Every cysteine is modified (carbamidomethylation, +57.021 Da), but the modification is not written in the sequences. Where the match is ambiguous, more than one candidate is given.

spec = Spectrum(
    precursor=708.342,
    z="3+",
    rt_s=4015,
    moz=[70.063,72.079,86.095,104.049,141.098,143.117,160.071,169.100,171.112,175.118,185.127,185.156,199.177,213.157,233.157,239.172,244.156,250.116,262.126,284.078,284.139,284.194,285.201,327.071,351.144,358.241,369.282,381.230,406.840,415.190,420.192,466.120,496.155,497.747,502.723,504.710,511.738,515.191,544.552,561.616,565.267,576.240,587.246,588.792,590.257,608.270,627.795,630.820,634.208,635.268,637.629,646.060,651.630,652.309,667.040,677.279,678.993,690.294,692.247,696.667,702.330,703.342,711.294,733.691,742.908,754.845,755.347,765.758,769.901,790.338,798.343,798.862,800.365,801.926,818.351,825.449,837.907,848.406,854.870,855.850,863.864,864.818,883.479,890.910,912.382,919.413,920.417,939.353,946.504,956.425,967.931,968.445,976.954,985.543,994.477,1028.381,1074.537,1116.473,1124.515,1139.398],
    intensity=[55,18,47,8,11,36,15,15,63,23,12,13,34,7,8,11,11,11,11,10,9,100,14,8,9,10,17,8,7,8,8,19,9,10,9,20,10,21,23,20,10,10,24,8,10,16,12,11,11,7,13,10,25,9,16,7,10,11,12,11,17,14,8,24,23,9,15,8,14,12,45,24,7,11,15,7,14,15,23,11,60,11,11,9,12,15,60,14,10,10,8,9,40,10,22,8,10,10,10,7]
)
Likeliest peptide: AVLLMSENNPLTDDQGEVR plus a sodium ion in place of a proton (+21.982 Da), site not determined
Confidence in the match: 90%
Neutral mass: 2122.004 Da
Fragment ions: {"175.118": "y(1) +R", "703.342": "y(6)", "818.351": "y(7) +D", "919.413": "y(8) +T", "565.267": "y(10)²⁺ +PL", "754.845": "y(13)²⁺ +E[Cation:Na]NN", "798.343": "y(14)²⁺ +S", "863.864": "y(15)²⁺ +M", "920.417": "y(16)²⁺ +L", "976.954": "y(17)²⁺ +L", "171.112": "b(2) +AV", "284.194": "b(3) +L", "994.477": "b(9)", "800.365": "y(7)-H2O", "854.870": "y(15)-H2O²⁺", "967.931": "y(17)-H2O²⁺", "968.445": "y(17)-NH3²⁺", "143.117": "a(2)", "702.330": "p-H2O³⁺", "213.157": "internal-VL", "70.063": "P immonium", "72.079": "V immonium", "86.095": "L/I immonium", "755.347": "y(13)²⁺ M+1"}

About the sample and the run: The sample comes from Morus alba. Recorded for this sample: material: suspension culture cells; extract: total protein, phenol extraction, tryptic digest; time: 24 h. Digestion was done with trypsin. The instrument was 6550 iFunnel Q-TOF LC/MS, and the fragmentation method was CID.